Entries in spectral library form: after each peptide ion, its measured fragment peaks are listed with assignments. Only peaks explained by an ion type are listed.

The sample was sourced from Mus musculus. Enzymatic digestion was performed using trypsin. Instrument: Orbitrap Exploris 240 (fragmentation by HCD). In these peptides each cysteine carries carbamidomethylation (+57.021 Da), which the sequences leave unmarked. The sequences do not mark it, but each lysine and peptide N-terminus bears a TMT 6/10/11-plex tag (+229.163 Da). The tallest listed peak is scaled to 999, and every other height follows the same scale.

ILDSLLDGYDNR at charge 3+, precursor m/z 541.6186
BEGIN PEAKS
112.085 ... 30 [immonium R-NH3]
136.074 ... 179 [immonium Y]
158.090 ... 45 [y1-NH3]
175.116 ... 118 [y1]
193.094 ... 44 [internal GY-CO]
201.120 ... 26 [internal SL]
221.089 ... 32 [internal GY]
229.115 ... 47 [internal LD]
230.166 ... 108 [cleaved tag]
272.131 ... 133 [y2-NH3]
289.157 ... 538 [y2]
315.254 ... 77 [a1]
336.114 ... 32 [internal DGY]
343.249 ... 186 [b1]
387.156 ... 55 [y3-NH3]
404.182 ... 86 [y3]
456.331 ... 132 [b2]
567.242 ... 58 [y4]
571.356 ... 834 [b3]
607.239 ... 33 [y5-NH3]
624.263 ... 531 [y5]
630.393 ... 119 [a4]
640.377 ... 284 [b4-H2O]
658.387 ... 999 [b4]
721.277 ... 46 [y6-H2O]
722.260 ... 34 [y6-NH3]
739.287 ... 450 [y6]
743.474 ... 222 [a5]
753.458 ... 96 [b5-H2O]
771.468 ... 312 [b5]
834.358 ... 33 [y7-H2O]
852.369 ... 143 [y7]
END PEAKS
P(correct): 99%

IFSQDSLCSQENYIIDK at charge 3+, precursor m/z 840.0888
BEGIN PEAKS
120.079 ... 293 [immonium F]
133.041 ... 308 [immonium C(cam)]
136.074 ... 195 [immonium Y]
230.167 ... 604 [cleaved tag]
376.123 ... 195 [internal CSQ]
376.270 ... 769 [y1]
490.314 ... 210 [b2]
491.295 ... 352 [y2]
577.349 ... 202 [b3]
604.378 ... 999 [y3]
717.460 ... 444 [y4]
820.428 ... 641 [b5]
889.452 ... 244 [b6-H2O]
907.457 ... 630 [b6]
994.563 ... 224 [y6]
1020.538 ... 556 [b7]
1180.572 ... 329 [b8]
END PEAKS
P(correct): 99%

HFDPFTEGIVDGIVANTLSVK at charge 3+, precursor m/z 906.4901
BEGIN PEAKS
120.079 ... 65 [immonium F]
230.167 ... 205 [cleaved tag]
286.135 ... 88 [internal DGI]
288.115 ... 140 [internal TEG]
315.161 ... 72 [b3²⁺]
363.687 ... 79 [b4²⁺]
367.224 ... 129 [b1]
376.270 ... 335 [y1]
385.202 ... 58 [internal GIVD]
437.221 ... 60 [b5²⁺]
475.337 ... 182 [y2]
478.738 ... 158 [b6-H2O²⁺]
487.743 ... 69 [b6²⁺]
514.290 ... 106 [b2]
532.232 ... 67 [internal PFTEG]
543.258 ... 81 [b7-H2O²⁺]
552.264 ... 69 [b7²⁺]
562.368 ... 468 [y3]
571.769 ... 111 [b8-H2O²⁺]
580.774 ... 347 [b8²⁺]
629.315 ... 999 [b3]
675.449 ... 227 [y4]
726.366 ... 71 [b4]
776.496 ... 131 [y5]
845.437 ... 73 [a5]
873.432 ... 279 [b5]
890.537 ... 165 [y6]
956.467 ... 61 [b6-H2O]
961.572 ... 233 [y7]
974.477 ... 53 [b6]
1060.639 ... 144 [y8]
1103.519 ... 96 [b7]
1160.538 ... 352 [b8]
1245.627 ... 74 [a9]
1273.620 ... 131 [b9]
1345.773 ... 64 [y11]
END PEAKS
P(correct): 99%